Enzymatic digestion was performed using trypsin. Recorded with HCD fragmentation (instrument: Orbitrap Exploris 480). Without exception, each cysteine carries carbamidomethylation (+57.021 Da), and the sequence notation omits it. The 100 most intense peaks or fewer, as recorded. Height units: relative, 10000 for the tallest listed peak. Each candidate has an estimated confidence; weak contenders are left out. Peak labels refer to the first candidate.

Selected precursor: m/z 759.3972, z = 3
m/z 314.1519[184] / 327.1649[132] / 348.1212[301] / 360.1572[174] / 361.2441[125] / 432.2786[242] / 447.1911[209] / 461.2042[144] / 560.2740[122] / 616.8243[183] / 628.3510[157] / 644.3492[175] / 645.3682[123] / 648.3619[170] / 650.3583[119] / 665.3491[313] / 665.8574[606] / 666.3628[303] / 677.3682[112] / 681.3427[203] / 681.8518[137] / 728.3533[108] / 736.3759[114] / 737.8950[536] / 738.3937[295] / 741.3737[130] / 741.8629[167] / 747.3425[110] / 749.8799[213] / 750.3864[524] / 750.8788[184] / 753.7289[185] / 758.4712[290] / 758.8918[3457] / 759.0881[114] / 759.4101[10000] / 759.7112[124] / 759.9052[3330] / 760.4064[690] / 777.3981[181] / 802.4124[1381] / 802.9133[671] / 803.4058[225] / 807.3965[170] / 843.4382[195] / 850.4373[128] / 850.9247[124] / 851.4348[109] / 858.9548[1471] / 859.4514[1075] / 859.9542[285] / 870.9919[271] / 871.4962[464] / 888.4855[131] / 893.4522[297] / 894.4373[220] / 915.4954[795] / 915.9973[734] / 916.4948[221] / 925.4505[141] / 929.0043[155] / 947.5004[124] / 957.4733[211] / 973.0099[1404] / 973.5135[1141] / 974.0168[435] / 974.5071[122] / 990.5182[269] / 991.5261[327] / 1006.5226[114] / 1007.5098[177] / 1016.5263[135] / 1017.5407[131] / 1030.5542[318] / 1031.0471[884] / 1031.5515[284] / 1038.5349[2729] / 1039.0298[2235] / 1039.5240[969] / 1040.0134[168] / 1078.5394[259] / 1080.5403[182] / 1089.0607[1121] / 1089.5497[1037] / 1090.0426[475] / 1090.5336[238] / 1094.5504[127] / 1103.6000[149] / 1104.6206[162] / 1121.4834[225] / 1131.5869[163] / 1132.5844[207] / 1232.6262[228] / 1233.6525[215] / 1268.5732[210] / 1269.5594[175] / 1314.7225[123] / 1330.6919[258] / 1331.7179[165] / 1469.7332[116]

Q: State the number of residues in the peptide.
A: Its length is 20 residues.

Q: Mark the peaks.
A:
361.2441,y3 +LTK
432.2786,y4 +A
648.3619,y6 +TD
777.3981,y7 +E
947.5004,y9 +GL
1232.6262,y11 +RE
616.8243,y11(2+)
681.3427,y12(2+) +E
737.8950,y13(2+) +L
858.9548,y15(2+) +LE
973.0099,y17(2+) +DL
1038.5349,y18(2+) +M
1089.0607,y19(2+) +T
447.1911,b4
560.2740,b5 +L
802.4124,b7 +LE
915.4954,b8 +L
665.3491,b11(2+) +ERE
750.3864,b13(2+) +GL
850.4373,y15-NH3(2+)
1080.5403,y19-NH3(2+)
314.1519,b3-H2O
741.3737,b13-H2O(2+)
753.7289,precursor-NH3(3+)
348.1212,int TMD
360.1572,int MDL
461.2042,int TMDL
738.3937,y13(2+)+i
859.4514,y15(2+)+i
859.9542,y15(2+)+2i
916.4948,b8+i
973.5135,y17(2+)+i
974.0168,y17(2+)+2i
1039.0298,y18(2+)+i
1039.5240,y18(2+)+2i

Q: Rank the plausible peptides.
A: VTMDLLELEREGLETDALTK - firm, 99%

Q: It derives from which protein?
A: histidine kinase (MXAN_6029, Q1CZK9), residues 25 to 44.

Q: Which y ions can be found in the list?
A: y3, y4, y6, y7, y9, y11, y12, y13, y15, y17, y18 and y19.

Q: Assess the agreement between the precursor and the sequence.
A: Calc. m/z 759.3945, error +3.5 ppm.

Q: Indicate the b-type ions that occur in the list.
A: b4, b5, b7, b8, b11 and b13.